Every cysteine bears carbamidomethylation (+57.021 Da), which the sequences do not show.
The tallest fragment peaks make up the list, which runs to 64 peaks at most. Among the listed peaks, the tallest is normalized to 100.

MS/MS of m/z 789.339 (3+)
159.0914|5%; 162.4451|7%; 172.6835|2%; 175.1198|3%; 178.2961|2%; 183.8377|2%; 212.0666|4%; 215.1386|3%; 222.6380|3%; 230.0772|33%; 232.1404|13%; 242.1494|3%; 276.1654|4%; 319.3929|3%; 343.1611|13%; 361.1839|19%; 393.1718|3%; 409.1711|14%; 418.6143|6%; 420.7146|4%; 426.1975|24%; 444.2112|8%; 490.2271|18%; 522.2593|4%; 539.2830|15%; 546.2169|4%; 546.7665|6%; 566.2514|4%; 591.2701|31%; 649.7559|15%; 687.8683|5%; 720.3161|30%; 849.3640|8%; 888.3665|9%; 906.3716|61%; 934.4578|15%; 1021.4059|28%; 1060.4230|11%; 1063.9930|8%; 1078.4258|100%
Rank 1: DNLTLWTSDNQGDGEETEEGR
How sure: firm
PTMs: none
Elemental formula: C95H144N28O43
Bond coverage: 13 of 20
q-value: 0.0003
Neutral mass: 2364.995 Da
Interpreted peaks: 175.12 = y1 +R; 232.14 = y2 +G; 361.18 = y3 +E; 490.23 = y4 +E; 591.27 = y5 +T; 720.32 = y6 +E; 849.36 = y7 +E; 906.37 = y8 +G; 1021.41 = y9 +D; 1078.43 = y10 +G; 230.08 = b2 +DN; 343.16 = b3 +L; 444.21 = b4 +T; 888.37 = y8-18; 1060.42 = y10-18; 212.07 = b2-18; 426.20 = b4-18; 539.28 = b5-18; 215.14 = int(LT); 159.09 = Imm-W

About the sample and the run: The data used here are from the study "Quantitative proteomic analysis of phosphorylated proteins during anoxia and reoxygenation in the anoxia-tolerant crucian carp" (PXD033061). Material from Carassius carassius was analysed. Sample details: material: brain; extract: phosphopeptides (TiO2 enrichment). The protease used was trypsin. Measured on Q Exactive.